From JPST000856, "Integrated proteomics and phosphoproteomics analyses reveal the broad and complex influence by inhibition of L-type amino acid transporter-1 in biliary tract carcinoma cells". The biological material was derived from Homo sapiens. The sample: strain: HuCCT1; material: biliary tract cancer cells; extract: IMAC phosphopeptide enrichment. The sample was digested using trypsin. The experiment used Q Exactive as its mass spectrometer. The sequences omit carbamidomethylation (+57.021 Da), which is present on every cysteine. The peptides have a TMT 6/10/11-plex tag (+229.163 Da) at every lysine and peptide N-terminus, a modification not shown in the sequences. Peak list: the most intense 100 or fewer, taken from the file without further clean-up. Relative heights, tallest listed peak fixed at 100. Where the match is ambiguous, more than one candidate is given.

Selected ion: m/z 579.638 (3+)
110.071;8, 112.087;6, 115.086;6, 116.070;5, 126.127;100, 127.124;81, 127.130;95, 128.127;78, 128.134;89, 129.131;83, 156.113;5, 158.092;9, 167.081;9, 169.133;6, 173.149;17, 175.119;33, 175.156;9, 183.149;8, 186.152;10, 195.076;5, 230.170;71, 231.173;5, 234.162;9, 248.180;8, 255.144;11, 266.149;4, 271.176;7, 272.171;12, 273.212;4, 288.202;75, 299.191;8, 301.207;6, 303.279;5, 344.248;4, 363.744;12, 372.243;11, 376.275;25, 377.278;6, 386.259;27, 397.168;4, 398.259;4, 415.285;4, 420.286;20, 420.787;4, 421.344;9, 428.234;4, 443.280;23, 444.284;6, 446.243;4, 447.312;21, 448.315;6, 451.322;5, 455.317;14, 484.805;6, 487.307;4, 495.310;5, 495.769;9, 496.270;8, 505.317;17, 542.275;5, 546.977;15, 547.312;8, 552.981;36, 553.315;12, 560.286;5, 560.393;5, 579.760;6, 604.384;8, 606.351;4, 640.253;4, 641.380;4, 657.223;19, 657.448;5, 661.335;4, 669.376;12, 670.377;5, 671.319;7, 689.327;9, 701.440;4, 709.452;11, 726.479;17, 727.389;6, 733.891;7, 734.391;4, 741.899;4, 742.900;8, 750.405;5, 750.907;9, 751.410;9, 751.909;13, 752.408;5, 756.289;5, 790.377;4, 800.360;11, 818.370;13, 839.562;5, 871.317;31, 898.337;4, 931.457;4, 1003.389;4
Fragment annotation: y(1) +R (175.12), y(2) +P (272.17), y(4) +PK (726.48), y(4)²⁺ (363.74), y(5) +L (839.56), y(5)²⁺ (420.29), y(6)²⁺ +E (484.81), y(8)²⁺ +NE (606.35), b(1) +S(ph) (397.17), b(3) +EN (640.25), b(5) +EE (898.34), y(1)-NH3 (158.09), y(2)-NH3 (255.14), y(4)-NH3 (709.45), b(2)-H3PO4 (428.23), b(3)-H3PO4 (542.28), b(4)-H3PO4 (671.32), b(5)-H3PO4 (800.36), parent-H3PO4³⁺ (546.98), imm. R-NH3 (112.09), tag ion (230.17), reporter ion (126.13), reporter ion (127.12), reporter ion (127.13), reporter ion (128.13), reporter ion (128.13), reporter ion (129.13), tag ion isotope (231.17), y(5)²⁺ isotope (420.79), parent-H3PO4³⁺ isotope (547.31)
Shortlist: {"S(ph)ENEELPKPR": "firm"}
Mods: phosphorylation on S1 | Chemical formula: C66[13C]8H124N17[15N]2O26P | Share of listed intensity explained: 54% | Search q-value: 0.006 | Taxon: Homo sapiens | Observed mass: 1735.892 Da | Termini: one end was not made by the enzyme